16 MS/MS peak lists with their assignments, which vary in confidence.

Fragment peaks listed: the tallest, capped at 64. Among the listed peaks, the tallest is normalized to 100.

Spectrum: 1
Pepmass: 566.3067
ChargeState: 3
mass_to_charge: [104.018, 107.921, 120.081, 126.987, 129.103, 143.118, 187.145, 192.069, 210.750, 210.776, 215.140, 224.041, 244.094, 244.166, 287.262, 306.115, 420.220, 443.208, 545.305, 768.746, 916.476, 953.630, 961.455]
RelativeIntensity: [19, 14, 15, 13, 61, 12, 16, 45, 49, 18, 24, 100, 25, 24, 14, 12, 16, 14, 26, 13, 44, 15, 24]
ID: ENIEIPRGM[Oxidation]GPVQIK, probability 0.50
Annotation: 244.166: y(4)^2, 244.094: b(2), 129.103: y(1)-H2O

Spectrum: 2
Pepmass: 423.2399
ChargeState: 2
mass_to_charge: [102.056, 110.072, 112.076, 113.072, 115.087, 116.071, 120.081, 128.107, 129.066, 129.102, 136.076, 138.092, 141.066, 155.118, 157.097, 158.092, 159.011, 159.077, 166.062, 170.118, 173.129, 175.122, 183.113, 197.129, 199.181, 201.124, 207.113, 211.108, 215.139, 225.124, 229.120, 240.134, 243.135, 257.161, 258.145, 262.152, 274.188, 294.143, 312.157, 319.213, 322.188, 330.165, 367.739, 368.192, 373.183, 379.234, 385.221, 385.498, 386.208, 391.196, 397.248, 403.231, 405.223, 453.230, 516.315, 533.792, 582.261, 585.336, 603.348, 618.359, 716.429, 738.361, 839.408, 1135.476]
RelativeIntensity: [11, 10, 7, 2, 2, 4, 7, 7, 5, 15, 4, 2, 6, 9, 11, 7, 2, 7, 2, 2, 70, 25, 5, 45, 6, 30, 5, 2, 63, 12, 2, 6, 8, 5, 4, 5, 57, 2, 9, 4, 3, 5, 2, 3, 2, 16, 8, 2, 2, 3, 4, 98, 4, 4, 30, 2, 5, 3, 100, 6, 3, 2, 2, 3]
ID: ELSIEVR, probability 0.98
Elemental formula: C36H64N10O13
Explained intensity: 69%
Residues whose order the peaks leave open: none
Annotation: 175.122: y(1), 274.188: y(2), 403.231: y(3), 516.315: y(4), 603.348: y(5), 716.429: y(6), 243.135: b(2), 330.165: b(3), 158.092: y(1)-NH3, 257.161: y(2)-NH3, 385.221: y(3)-H2O, 386.208: y(3)-NH3, 585.336: y(5)-H2O, 225.124: b(2)-H2O, 312.157: b(3)-H2O, 102.056: a(1), 215.139: a(2), 173.129: internal LS-CO, 183.113: internal LS-H2O, 201.124: internal LS, 211.108: internal EV-H2O, 229.120: internal EV

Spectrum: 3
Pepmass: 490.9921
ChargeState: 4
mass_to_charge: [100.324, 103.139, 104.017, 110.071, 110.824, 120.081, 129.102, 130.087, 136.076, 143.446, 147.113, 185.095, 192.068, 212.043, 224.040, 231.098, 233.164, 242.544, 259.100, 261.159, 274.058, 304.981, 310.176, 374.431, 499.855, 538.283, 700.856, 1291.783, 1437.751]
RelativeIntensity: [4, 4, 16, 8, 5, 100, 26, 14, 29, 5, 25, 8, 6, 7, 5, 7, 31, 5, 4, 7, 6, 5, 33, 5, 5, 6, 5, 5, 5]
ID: no reliable match

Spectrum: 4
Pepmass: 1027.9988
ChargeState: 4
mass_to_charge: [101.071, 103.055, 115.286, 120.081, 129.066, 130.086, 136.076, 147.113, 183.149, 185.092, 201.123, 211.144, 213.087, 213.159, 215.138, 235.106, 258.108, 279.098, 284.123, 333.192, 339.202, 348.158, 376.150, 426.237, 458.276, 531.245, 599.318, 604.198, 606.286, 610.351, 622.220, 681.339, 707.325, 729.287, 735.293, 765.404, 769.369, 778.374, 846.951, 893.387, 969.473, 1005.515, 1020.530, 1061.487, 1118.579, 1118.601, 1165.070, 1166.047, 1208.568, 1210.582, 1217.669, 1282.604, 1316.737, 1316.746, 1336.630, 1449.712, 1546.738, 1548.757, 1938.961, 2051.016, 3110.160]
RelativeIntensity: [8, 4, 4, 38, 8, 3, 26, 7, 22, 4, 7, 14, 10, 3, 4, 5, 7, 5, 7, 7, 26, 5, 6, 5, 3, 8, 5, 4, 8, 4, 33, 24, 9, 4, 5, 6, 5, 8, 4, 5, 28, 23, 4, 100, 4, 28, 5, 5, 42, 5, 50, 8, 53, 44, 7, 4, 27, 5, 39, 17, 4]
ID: RTTGQHPGGIIVVPDYMDIYDFSPIQFPADATGSEWK, probability 0.99
Elemental formula: C187H274N46O57S
Explained intensity: 77%
Residues whose order the peaks leave open: R1-H6, P7-I10, P14-D18, Y20-D21, F22-S23, P28-A29, G33-E35
Annotation: 147.113: y(1), 333.192: y(2), 606.286: y(5), 707.325: y(6), 778.374: y(7), 893.387: y(8), 1061.487: y(10), 531.245: y(10)^2, 1208.568: y(11), 1336.630: y(12), 1449.712: y(13), 1546.738: y(14), 681.339: b(6), 1005.515: b(10), 1118.601: b(11), 1217.669: b(12), 1316.746: b(13), 969.473: b(18)^2, 2051.016: b(19), 1165.070: b(21)^2, 130.086: y(1)-NH3, 183.149: internal PI-CO, 185.092: internal SP, 211.144: internal PI, 213.087: internal PD, 213.159: internal IV, 235.106: internal FS, 258.108: internal ADA, 279.098: internal DY, 284.123: internal PAD, 339.202: internal PIQ, 376.150: internal PDY, 426.237: internal SPIQ, 622.220: internal PDYMD, 101.071: Q immonium, 120.081: F immonium, 136.076: Y immonium

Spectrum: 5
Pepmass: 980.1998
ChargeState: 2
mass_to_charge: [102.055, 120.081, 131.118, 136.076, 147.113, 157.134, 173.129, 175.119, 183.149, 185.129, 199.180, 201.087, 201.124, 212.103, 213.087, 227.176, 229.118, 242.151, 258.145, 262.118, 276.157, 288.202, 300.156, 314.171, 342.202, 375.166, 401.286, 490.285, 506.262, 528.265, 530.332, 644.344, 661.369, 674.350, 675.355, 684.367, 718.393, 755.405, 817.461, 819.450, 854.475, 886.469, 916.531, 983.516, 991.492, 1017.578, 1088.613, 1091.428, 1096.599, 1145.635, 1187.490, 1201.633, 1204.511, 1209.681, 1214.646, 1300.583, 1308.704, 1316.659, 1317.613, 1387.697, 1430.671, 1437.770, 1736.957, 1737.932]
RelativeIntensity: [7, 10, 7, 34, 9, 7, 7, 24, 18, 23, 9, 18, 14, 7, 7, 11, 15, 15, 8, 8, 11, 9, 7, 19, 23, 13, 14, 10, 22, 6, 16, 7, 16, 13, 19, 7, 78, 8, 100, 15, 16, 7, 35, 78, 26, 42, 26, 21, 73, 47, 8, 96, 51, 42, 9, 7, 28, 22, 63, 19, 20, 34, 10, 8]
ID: not identified

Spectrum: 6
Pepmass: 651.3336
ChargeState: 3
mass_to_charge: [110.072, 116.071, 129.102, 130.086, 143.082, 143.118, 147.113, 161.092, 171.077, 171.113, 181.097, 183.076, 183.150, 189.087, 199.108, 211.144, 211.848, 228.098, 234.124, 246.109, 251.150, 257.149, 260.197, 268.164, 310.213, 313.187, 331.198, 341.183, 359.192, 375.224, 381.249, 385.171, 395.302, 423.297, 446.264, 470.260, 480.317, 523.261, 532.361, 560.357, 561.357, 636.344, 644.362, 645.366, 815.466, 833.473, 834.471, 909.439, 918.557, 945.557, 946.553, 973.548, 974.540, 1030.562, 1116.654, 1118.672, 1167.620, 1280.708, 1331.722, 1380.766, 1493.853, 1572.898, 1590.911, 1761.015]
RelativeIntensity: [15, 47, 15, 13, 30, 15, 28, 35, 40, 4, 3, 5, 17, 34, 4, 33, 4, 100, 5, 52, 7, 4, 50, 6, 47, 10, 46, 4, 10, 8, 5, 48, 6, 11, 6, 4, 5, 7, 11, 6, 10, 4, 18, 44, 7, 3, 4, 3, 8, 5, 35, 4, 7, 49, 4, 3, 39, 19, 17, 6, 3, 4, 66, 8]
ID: no peptide assigned

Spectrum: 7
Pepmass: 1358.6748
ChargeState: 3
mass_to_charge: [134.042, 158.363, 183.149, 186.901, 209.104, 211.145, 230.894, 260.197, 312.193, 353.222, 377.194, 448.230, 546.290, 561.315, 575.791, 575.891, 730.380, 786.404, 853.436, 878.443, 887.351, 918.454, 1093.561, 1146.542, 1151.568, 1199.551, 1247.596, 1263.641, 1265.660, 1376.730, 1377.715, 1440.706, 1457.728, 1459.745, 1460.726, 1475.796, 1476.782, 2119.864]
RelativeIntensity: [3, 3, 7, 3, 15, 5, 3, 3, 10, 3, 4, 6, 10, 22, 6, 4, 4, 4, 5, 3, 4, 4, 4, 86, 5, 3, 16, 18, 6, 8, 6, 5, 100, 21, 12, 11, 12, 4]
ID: HAPAAIGPYSQGIIVNNMFYSSGQIPLTPSGEMVNGDIK, probability 0.90
Elemental formula: C181H281N47O56S2
Explained intensity: 77%
Residues whose order the peaks leave open: H1-A2, P3-A4, G7-Y9, S10-Q11, N16-I25, P26-L27, P29-V34, N35-D37, I38-K39
Annotation: 260.197: y(2), 546.290: y(5), 1146.542: y(11), 1247.596: y(12), 1457.728: y(14), 209.104: b(2), 377.194: b(4), 448.230: b(5), 561.315: b(6), 878.443: b(9), 1093.561: b(11), 575.791: b(12)^2, 1263.641: b(13), 1376.730: b(14), 1475.796: b(15), 1440.706: y(14)-NH3, 1151.568: b(22)-NH3^2, 183.149: internal IP-CO, 211.145: internal IP, 312.193: internal PLT

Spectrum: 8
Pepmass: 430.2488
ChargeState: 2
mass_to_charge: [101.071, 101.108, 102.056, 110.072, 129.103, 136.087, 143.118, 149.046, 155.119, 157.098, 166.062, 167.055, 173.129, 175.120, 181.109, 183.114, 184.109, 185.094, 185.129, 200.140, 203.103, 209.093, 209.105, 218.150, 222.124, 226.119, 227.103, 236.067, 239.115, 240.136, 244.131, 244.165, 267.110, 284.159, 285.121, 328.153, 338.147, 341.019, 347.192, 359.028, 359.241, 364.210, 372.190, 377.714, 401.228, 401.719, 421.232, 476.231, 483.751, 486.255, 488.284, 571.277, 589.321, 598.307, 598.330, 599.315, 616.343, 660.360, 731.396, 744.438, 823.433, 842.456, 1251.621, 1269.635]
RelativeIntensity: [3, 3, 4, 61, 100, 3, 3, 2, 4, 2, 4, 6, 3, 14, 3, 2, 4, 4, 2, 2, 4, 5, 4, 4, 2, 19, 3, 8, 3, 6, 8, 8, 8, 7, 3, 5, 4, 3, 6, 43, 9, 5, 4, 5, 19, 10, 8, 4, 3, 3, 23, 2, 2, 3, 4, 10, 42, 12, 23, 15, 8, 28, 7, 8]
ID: KAAIEAEK, probability 0.85
Elemental formula: C37H66N10O13
Explained intensity: 25%
Residues whose order the peaks leave open: I4-E5, A6-K8
Annotation: 347.192: y(3), 589.321: y(5), 660.360: y(6), 731.396: y(7), 200.140: b(2), 129.103: y(1)-H2O, 183.114: b(2)-NH3, 284.159: b(6)-NH3^2, 101.108: a(1), 102.056: E immonium

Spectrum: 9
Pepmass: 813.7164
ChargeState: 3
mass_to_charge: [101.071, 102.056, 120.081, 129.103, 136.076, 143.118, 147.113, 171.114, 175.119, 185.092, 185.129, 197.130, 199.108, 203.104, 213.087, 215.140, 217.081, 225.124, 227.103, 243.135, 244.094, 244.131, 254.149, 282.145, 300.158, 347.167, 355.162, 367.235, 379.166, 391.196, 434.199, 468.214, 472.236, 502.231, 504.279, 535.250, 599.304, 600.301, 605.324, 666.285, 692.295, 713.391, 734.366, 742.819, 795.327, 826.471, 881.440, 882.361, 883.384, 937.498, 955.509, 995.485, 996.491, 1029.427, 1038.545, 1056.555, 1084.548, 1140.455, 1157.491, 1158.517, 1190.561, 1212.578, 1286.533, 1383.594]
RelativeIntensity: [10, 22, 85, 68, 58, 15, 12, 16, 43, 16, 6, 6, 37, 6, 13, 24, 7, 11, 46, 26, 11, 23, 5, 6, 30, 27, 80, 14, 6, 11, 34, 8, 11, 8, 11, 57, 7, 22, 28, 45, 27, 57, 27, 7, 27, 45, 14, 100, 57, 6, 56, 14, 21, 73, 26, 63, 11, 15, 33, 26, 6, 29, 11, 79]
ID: none found

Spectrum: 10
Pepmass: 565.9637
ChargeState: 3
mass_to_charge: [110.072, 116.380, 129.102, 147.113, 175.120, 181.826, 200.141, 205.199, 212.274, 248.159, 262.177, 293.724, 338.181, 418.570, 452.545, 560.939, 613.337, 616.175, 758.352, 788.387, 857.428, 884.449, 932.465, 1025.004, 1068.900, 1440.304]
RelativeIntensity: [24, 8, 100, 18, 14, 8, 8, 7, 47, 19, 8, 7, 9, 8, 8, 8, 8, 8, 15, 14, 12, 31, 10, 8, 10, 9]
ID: no reliable match

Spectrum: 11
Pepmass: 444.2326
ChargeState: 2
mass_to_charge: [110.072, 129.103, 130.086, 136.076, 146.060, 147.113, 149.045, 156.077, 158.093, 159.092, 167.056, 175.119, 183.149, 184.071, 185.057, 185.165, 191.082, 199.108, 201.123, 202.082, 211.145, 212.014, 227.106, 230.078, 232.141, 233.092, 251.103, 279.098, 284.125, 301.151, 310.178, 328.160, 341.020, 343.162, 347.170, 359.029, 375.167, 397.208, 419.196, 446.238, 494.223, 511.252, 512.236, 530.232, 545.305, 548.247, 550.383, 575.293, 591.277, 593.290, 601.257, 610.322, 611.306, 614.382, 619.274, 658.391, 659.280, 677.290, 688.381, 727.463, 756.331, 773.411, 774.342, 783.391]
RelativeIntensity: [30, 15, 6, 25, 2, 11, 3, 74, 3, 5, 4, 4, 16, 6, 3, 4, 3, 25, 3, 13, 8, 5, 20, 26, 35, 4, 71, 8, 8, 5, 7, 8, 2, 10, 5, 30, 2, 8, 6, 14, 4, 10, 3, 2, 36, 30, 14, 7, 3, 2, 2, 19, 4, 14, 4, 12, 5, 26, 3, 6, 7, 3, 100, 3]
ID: NDIVVDGR, probability 0.98
Elemental formula: C36H62N12O14
Explained intensity: 19%
Residues whose order the peaks leave open: none
Annotation: 175.119: y(1), 232.141: y(2), 347.170: y(3), 446.238: y(4), 545.305: y(5), 658.391: y(6), 773.411: y(7), 230.078: b(2), 343.162: b(3), 158.093: y(1)-NH3, 202.082: a(2)

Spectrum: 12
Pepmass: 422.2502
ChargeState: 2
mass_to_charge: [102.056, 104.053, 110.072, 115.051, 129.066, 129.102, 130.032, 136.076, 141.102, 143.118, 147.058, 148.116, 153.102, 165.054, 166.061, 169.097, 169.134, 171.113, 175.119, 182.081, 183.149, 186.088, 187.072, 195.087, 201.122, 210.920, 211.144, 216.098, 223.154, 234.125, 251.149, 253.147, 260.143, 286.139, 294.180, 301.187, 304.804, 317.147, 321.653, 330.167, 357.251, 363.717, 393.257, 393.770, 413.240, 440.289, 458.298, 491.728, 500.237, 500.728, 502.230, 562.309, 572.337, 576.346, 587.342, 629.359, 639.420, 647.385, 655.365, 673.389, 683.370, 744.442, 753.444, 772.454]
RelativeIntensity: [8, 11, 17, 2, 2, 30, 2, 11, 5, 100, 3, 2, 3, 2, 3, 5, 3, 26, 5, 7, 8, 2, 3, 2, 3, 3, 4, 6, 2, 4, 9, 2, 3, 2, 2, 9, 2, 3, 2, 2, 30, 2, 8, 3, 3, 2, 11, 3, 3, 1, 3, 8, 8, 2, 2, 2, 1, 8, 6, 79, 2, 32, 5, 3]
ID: AVTNTPIK, probability 0.85
Elemental formula: C37H66N10O12
Explained intensity: 58%
Residues whose order the peaks leave open: P6-K8
Annotation: 357.251: y(3), 458.298: y(4), 572.337: y(5), 673.389: y(6), 772.454: y(7), 171.113: b(2), 129.102: y(1)-H2O, 440.289: y(4)-H2O, 153.102: b(2)-H2O, 143.118: a(2), 183.149: internal PI-CO, 201.122: internal VT, 211.144: internal PI, 216.098: internal TN, 317.147: internal TNT

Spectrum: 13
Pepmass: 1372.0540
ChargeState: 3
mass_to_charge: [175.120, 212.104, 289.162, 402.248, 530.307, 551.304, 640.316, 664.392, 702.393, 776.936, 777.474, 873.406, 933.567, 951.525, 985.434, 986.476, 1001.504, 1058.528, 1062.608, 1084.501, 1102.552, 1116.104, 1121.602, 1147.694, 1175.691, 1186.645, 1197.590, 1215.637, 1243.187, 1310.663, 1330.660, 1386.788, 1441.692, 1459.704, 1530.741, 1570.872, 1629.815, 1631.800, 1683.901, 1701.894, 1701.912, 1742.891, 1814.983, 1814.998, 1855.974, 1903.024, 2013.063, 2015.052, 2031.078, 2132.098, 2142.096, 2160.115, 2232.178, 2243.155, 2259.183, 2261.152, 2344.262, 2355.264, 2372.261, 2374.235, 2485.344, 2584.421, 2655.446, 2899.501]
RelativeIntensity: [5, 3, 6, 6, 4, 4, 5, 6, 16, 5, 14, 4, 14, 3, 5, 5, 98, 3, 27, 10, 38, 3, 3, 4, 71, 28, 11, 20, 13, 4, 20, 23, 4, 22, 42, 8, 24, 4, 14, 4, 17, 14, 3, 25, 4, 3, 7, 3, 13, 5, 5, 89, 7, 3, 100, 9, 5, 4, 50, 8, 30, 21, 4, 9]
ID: RVTGHLLGVEIPNPSMISEEVIIVAEDLTPSDTAQLNR, probability 0.99
Elemental formula: C178H297N49O60S
Explained intensity: 91%
Residues whose order the peaks leave open: R1-H5, G8-V9, P12-N13, P14-S15, P30-D32, T33-A34
Annotation: 175.120: y(1), 289.162: y(2), 402.248: y(3), 530.307: y(4), 702.393: y(6), 1001.504: y(9), 1102.552: y(10), 1215.637: y(11), 1330.660: y(12), 1459.704: y(13), 1530.741: y(14), 1629.815: y(15), 1742.891: y(16), 1855.974: y(17), 551.304: b(5), 664.392: b(6), 777.474: b(7), 933.567: b(9), 1062.608: b(10), 1175.691: b(11), 1386.788: b(13), 1570.872: b(15), 1701.912: b(16), 1814.998: b(17), 951.525: b(18)^2, 2031.078: b(19), 2160.115: b(20), 2259.183: b(21), 2372.261: b(22), 1186.645: b(22)^2, 2485.344: b(23), 1243.187: b(23)^2, 2584.421: b(24), 2655.446: b(25), 2899.501: b(27), 1441.692: y(13)-H2O, 776.936: b(15)-H2O^2, 1683.901: b(16)-H2O, 2013.063: b(19)-H2O, 2142.096: b(20)-H2O, 2355.264: b(22)-NH3, 1147.694: a(11), 2344.262: a(22), 212.104: internal PN, 640.316: internal PNPSMI

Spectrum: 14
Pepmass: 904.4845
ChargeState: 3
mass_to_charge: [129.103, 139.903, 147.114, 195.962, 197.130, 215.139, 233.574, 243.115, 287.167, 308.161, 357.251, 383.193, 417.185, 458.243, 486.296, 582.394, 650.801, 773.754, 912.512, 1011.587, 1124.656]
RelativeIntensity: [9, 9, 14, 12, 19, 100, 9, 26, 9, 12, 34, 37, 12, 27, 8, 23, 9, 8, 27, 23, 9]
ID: unassigned

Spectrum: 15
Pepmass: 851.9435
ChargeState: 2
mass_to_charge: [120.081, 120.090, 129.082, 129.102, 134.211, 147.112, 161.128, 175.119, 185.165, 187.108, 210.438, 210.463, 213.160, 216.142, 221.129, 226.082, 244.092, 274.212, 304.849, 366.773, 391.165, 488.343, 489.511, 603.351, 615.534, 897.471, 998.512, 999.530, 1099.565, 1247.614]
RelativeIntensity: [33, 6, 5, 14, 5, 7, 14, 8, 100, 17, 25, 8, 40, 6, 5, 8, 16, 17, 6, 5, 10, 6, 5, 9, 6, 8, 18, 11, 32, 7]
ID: no confident match

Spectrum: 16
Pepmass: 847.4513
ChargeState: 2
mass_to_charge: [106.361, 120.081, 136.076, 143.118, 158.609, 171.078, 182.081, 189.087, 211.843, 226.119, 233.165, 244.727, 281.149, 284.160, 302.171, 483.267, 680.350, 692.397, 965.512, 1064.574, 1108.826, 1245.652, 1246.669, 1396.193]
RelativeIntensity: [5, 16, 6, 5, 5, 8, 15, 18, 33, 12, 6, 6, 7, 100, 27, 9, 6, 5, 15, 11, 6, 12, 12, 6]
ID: unknown

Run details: Origin (species): Bacillus subtilis subsp. subtilis str. 168. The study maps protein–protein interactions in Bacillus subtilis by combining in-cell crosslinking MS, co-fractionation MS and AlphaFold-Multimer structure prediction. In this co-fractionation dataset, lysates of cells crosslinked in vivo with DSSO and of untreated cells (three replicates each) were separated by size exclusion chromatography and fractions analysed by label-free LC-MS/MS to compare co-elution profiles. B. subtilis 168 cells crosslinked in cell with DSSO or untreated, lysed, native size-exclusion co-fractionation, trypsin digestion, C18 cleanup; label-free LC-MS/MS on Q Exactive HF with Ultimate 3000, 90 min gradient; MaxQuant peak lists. Protease used: trypsin.